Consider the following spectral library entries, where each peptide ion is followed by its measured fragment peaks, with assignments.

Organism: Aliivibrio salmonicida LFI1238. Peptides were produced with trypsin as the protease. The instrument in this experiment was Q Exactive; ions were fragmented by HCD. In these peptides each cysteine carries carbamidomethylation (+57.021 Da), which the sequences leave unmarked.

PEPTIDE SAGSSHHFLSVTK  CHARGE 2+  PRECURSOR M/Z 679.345
* 101.108 -> 8 (immonium K),
* 110.071 -> 36 (immonium H),
* 120.081 -> 10 (immonium F),
* 129.102 -> 81 (y1-H2O),
* 130.086 -> 43 (y1-NH3),
* 131.081 -> 52 (a2),
* 136.076 -> 8,
* 147.113 -> 73 (y1),
* 159.076 -> 40 (b2),
* 159.113 -> 6 (SV-CO internal),
* 187.108 -> 8 (SV internal),
* 201.123 -> 5 (LS internal),
* 212.139 -> 7,
* 213.123 -> 5,
* 216.098 -> 16 (b3),
* 225.098 -> 9 (SH internal),
* 230.150 -> 29 (y2-H2O),
* 248.160 -> 100 (y2),
* 259.074 -> 6,
* 285.119 -> 5 (b4-H2O),
* 285.134 -> 9 (HF internal),
* 330.111 -> 12,
* 347.229 -> 12 (y3),
* 380.208 -> 5,
* 406.178 -> 5 (b8^2+),
* 416.238 -> 5 (y7^2+),
* 434.260 -> 27 (y4),
* 448.724 -> 7,
* 462.718 -> 13 (b9^2+),
* 481.214 -> 6,
* 484.769 -> 12 (y8^2+),
* 497.230 -> 27 (b10-H2O^2+),
* 499.225 -> 13 (a6),
* 506.238 -> 21 (b10^2+),
* 509.209 -> 9 (b6-H2O),
* 527.221 -> 12 (b6),
* 528.286 -> 6 (y9^2+),
* 532.768 -> 5,
* 546.765 -> 8 (b11-H2O^2+),
* 547.345 -> 13 (y5),
* 555.769 -> 5 (b11^2+),
* 566.309 -> 5,
* 571.801 -> 10 (y10^2+),
* 591.307 -> 6 (y11-H2O^2+),
* 600.311 -> 22 (y11^2+),
* 635.830 -> 8 (y12^2+),
* 636.283 -> 12 (a7),
* 646.267 -> 7 (b7-H2O),
* 661.336 -> 6,
* 664.279 -> 19 (b7),
* 670.341 -> 16 (parent-H2O^2+),
* 694.412 -> 20 (y6),
* 783.350 -> 6 (a8),
* 811.347 -> 19 (b8),
* 831.470 -> 28 (y7),
* 849.529 -> 11,
* 924.430 -> 15 (b9),
* 968.533 -> 8 (y8),
* 993.453 -> 16 (b10-H2O),
* 1011.463 -> 9 (b10),
* 1055.562 -> 5 (y9),
* 1092.521 -> 15 (b11-H2O),
* 1110.531 -> 7 (b11),
* 1193.570 -> 7 (b12-H2O)
Probability correct: 99%

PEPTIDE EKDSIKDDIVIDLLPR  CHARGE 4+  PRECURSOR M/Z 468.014
* 129.102 -> 60,
* 130.065 -> 11,
* 130.086 -> 11,
* 136.076 -> 12,
* 140.082 -> 6,
* 143.118 -> 8,
* 147.113 -> 18,
* 158.092 -> 9 (y1-NH3),
* 169.133 -> 18,
* 171.113 -> 12,
* 175.119 -> 49 (y1),
* 183.113 -> 7 (SI-H2O internal),
* 185.165 -> 14,
* 197.128 -> 8,
* 199.180 -> 12,
* 201.123 -> 34 (SI internal),
* 212.139 -> 6,
* 217.136 -> 7,
* 222.124 -> 7,
* 229.118 -> 26 (DI internal),
* 233.129 -> 10,
* 233.165 -> 9,
* 240.134 -> 19 (b2-H2O),
* 255.145 -> 41 (y2-NH3),
* 261.123 -> 24,
* 272.171 -> 94 (y2),
* 276.171 -> 7,
* 294.181 -> 21,
* 327.186 -> 17,
* 355.161 -> 10 (b3-H2O),
* 360.191 -> 25,
* 378.180 -> 7,
* 385.255 -> 45 (y3),
* 393.249 -> 13,
* 395.102 -> 7,
* 444.246 -> 7 (KDSI internal),
* 449.217 -> 12,
* 451.164 -> 9,
* 457.216 -> 16 (b8-H2O^2+),
* 466.222 -> 12 (b8^2+),
* 472.240 -> 15 (IKDD internal),
* 498.340 -> 76 (y4),
* 499.761 -> 17,
* 507.260 -> 9,
* 508.767 -> 15,
* 513.758 -> 9 (b9-H2O^2+),
* 514.261 -> 10 (b9-H2O^2+ M+1),
* 522.764 -> 7 (b9^2+),
* 527.284 -> 7,
* 549.295 -> 16,
* 555.278 -> 10 (b5-H2O),
* 558.301 -> 16,
* 571.306 -> 7,
* 572.297 -> 9 (b10^2+),
* 613.366 -> 100 (y5),
* 653.365 -> 95,
* 666.345 -> 7,
* 726.450 -> 25 (y6),
* 823.472 -> 18,
* 838.428 -> 6,
* 913.424 -> 12 (b8-H2O),
* 931.435 -> 14 (b8),
* 1026.510 -> 8 (b9-H2O),
* 1044.519 -> 14 (b9)
Probability correct: 99%

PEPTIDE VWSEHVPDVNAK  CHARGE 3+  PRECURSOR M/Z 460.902
* 99.092 -> 14,
* 102.055 -> 6 (immonium E),
* 110.072 -> 100 (immonium H),
* 120.081 -> 32,
* 127.087 -> 85,
* 129.102 -> 44 (y1-H2O),
* 130.065 -> 18,
* 130.086 -> 24 (y1-NH3),
* 132.081 -> 19,
* 136.076 -> 16,
* 138.066 -> 5,
* 147.113 -> 33 (y1),
* 156.077 -> 5,
* 158.092 -> 5,
* 159.091 -> 34 (immonium W),
* 164.118 -> 6,
* 169.133 -> 5 (VP-CO internal),
* 170.060 -> 8,
* 175.119 -> 11,
* 187.087 -> 27,
* 187.144 -> 5,
* 191.118 -> 6,
* 197.128 -> 5 (VP internal),
* 200.139 -> 9 (y2-H2O),
* 207.113 -> 4,
* 209.140 -> 27 (HV-CO internal),
* 213.087 -> 16 (PD internal),
* 213.139 -> 6,
* 214.118 -> 5 (VN internal),
* 218.150 -> 25 (y2),
* 223.155 -> 6,
* 237.134 -> 25 (HV internal),
* 249.098 -> 9 (EH-H2O internal),
* 251.150 -> 5,
* 258.160 -> 31 (a2),
* 267.109 -> 10 (EH internal),
* 286.155 -> 16 (b2),
* 303.178 -> 6,
* 312.155 -> 12 (VPD internal),
* 315.166 -> 8 (y3-NH3),
* 318.119 -> 5,
* 320.148 -> 5 (b5^2+),
* 322.174 -> 17 (y6^2+),
* 332.192 -> 17 (y3),
* 336.130 -> 19 (SEH-H2O internal),
* 354.140 -> 63 (SEH internal),
* 366.176 -> 5 (EHV internal),
* 425.214 -> 8,
* 426.196 -> 10 (PDVN internal),
* 431.261 -> 29 (y4),
* 440.238 -> 10 (y8^2+),
* 453.209 -> 20 (SEHV internal),
* 495.199 -> 6,
* 497.236 -> 10 (PDVNA internal),
* 512.225 -> 6,
* 540.221 -> 9 (WSEH internal),
* 546.288 -> 7 (y5),
* 548.275 -> 12 (y10^2+),
* 611.293 -> 12 (a5),
* 626.315 -> 5 (y6-NH3),
* 639.288 -> 19 (b5),
* 641.314 -> 12 (y11^2+),
* 643.340 -> 100 (y6),
* 742.407 -> 16 (y7)
Probability correct: 99%

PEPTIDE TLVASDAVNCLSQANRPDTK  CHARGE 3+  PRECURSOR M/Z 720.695
* 169.134 -> 4,
* 171.113 -> 7 (VA internal),
* 173.129 -> 5 (LS-CO internal),
* 175.119 -> 5,
* 181.061 -> 4,
* 187.144 -> 100 (a2),
* 195.088 -> 9,
* 197.128 -> 4 (b2-H2O),
* 201.123 -> 5 (LS internal),
* 215.139 -> 62 (b2),
* 216.098 -> 13 (SQ internal),
* 217.134 -> 4,
* 226.119 -> 4,
* 235.144 -> 4,
* 244.092 -> 4,
* 248.160 -> 25 (y2),
* 249.160 -> 7,
* 258.144 -> 3 (VAS internal),
* 274.104 -> 11 (ASD internal),
* 275.081 -> 3 (NC internal),
* 299.135 -> 5,
* 314.207 -> 9 (b3),
* 317.146 -> 5,
* 323.207 -> 7,
* 337.175 -> 3,
* 345.140 -> 9 (ASDA internal),
* 345.213 -> 4,
* 355.162 -> 4,
* 373.172 -> 4 (VASD internal),
* 443.730 -> 4,
* 444.208 -> 7,
* 460.240 -> 7 (y4),
* 485.250 -> 12,
* 494.255 -> 5,
* 585.291 -> 5,
* 616.341 -> 4 (y5),
* 667.414 -> 14,
* 671.383 -> 4,
* 702.337 -> 8 (y12^2+),
* 730.384 -> 5 (y6),
* 739.845 -> 6,
* 751.874 -> 6 (y13^2+),
* 771.435 -> 5,
* 787.389 -> 4 (y14^2+),
* 787.891 -> 6 (y14^2+ M+1),
* 801.424 -> 7 (y7),
* 845.409 -> 4,
* 888.419 -> 10 (y16^2+),
* 888.923 -> 15 (y16^2+ M+1),
* 911.535 -> 9,
* 915.432 -> 3 (y17-NH3^2+),
* 915.928 -> 5 (y17-NH3^2+ M+1),
* 923.940 -> 20 (y17^2+),
* 929.479 -> 4 (y8),
* 964.964 -> 4 (y18-NH3^2+),
* 973.475 -> 14 (y18^2+),
* 1009.476 -> 4,
* 1016.513 -> 15 (y9),
* 1090.531 -> 5,
* 1129.604 -> 7 (y10),
* 1289.627 -> 5 (y11),
* 1387.642 -> 4,
* 1403.673 -> 17 (y12),
* 1599.710 -> 4
Probability correct: 99%